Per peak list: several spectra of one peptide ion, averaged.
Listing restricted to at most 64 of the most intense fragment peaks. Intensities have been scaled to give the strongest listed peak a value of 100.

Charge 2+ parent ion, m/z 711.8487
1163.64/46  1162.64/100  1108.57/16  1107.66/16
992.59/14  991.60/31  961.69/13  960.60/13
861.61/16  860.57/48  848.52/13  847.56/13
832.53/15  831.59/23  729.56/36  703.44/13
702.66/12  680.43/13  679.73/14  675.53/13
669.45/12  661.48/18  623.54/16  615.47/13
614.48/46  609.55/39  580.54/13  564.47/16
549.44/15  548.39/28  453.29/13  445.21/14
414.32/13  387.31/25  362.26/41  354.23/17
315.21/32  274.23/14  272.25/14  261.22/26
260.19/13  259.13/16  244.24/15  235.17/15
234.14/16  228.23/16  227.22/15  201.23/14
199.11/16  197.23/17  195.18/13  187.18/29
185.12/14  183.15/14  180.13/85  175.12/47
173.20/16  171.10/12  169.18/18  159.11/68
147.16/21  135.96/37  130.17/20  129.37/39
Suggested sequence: IM[Oxidation]GNMMDNILVR (0.99)
Modified residues: oxidation on M2
Formula: C58H103N17O18S3
Monoisotopic mass: 1421.6829 Da
Bond coverage: 8 of 11
Order taken from the database: I1-M2, G3-N4, N8-I9
Fragment ions: 1162.64 (y10), 860.57 (y7), 175.12 (y1), 1163.64 (y10 iso1), 614.48 (y5), 729.56 (y6), 991.60 (y8), 261.22 (b2), 387.31 (y3), 861.61 (y7 iso1), 992.59 (y8 iso1), 274.23 (y2), 615.47 (y5 iso1), 414.32 (b4-H2O)

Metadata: The origin of the sample is Zea mays. Peptides were fragmented with HCD. Fragments were measured at unit resolution, so match them within 0.5 m/z.